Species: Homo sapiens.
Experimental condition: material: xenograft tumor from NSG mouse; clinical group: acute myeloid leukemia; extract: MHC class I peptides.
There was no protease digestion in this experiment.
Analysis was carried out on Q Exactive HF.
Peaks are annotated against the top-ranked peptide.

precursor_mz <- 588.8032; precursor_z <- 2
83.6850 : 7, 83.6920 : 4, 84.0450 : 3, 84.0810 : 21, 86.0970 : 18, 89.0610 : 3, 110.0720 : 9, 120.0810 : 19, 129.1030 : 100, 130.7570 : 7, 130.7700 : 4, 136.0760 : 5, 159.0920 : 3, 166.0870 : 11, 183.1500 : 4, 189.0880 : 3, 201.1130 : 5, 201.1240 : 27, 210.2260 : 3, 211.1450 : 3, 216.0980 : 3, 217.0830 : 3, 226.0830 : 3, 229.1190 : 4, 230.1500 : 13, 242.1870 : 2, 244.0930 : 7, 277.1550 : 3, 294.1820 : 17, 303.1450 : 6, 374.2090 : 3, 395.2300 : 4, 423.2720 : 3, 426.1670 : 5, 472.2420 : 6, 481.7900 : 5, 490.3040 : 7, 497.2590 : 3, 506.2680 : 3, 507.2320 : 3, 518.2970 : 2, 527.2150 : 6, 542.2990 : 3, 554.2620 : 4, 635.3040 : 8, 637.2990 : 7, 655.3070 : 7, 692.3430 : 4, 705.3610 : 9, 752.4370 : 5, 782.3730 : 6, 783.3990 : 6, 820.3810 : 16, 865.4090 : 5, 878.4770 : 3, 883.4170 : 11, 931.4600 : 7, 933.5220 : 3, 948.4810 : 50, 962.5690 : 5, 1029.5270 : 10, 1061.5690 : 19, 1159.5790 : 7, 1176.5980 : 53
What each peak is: {"y1": 166.0870, "y2": 294.1820, "y3": 395.2300, "y4": 542.2990, "y5": 705.3610, "y6": 820.3810, "y7": 948.4810, "y8": 1061.5690, "b2": 229.1190, "b4": 472.2420, "b5": 635.3040, "b6": 782.3730, "b7": 883.4170, "b8++": 506.2680, "y2-NH3": 277.1550, "y7-NH3": 931.4600, "b7-H2O": 865.4090, "b8-H2O++": 497.2590, "a2": 201.1240, "parent": 1176.5980, "internal TK": 230.1500, "internal LK": 242.1870, "internal DYF": 426.1670, "internal DYFT": 527.2150, "internal KDYF": 554.2620, "Imm-K-NH3": 84.0810, "Imm-L/I": 86.0970, "Imm-F": 120.0810, "Imm-Y": 136.0760}
Top hit: DLKDYFTKF (high, 99%)
Formula: C57H81N11O16; Precursor error: +4.7 ppm; Matched intensity: 58%; Source protein: Heterogeneous nuclear ribonucleoprotein A/B (HNRNPAB, Q99729); Residues: 84-92; Neutral mass: 1175.592 Da